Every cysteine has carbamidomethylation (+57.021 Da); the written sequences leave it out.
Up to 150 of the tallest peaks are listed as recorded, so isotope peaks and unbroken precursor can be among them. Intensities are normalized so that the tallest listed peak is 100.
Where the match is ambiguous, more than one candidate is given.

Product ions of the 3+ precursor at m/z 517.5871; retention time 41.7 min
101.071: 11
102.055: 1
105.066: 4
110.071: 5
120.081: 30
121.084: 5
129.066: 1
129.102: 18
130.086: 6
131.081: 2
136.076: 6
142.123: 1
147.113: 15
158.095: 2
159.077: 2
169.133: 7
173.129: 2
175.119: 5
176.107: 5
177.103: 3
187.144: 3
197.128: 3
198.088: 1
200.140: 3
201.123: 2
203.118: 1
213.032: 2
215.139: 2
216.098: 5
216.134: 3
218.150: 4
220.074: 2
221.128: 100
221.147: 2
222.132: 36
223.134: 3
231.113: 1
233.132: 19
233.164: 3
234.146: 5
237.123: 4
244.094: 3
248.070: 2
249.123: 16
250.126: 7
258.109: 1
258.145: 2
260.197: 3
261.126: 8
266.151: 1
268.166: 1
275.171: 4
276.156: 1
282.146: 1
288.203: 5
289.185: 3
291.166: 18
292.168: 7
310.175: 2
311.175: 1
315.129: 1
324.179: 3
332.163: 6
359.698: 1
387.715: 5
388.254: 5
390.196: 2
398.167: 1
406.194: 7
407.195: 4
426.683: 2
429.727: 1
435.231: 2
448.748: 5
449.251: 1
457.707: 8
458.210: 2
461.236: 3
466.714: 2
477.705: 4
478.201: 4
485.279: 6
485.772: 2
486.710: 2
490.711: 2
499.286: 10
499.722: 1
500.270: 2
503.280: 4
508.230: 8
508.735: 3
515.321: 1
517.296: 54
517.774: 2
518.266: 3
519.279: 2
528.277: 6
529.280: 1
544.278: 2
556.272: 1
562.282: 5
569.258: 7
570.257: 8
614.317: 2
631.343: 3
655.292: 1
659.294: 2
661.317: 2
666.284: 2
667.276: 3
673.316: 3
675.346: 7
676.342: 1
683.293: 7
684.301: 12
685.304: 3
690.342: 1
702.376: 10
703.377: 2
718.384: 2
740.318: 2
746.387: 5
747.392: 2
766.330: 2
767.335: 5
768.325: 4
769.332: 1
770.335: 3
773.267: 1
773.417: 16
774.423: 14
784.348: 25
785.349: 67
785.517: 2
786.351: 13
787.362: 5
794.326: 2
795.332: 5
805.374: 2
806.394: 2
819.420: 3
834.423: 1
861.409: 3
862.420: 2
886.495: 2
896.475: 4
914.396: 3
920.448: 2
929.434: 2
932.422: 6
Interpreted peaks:
147.11,y1
276.16,y2
390.20,y3
461.24,y4
562.28,y5
690.34,y6
805.37,y7
528.28,b4
675.35,b5
746.39,b6
861.41,b7
129.10,y1-H2O
130.09,y1-NH3
258.15,y2-H2O
544.28,y5-H2O
673.32,y6-NH3
718.38,a6
101.07,Imm-Q
102.06,Imm-E
120.08,Imm-F
121.08,Imm-F isotope
529.28,b4 isotope
747.39,b6 isotope
862.42,b7 isotope
Proposed sequence: IREEFADQTANEK (highly likely)
Modified residues: none; Calculated mass: 1549.7372 Da; Precursor error: +1.4 ppm; Intensity explained: 15%; Observed mass: 1549.739 Da

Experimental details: Enzyme: trypsin. These are HCD spectra.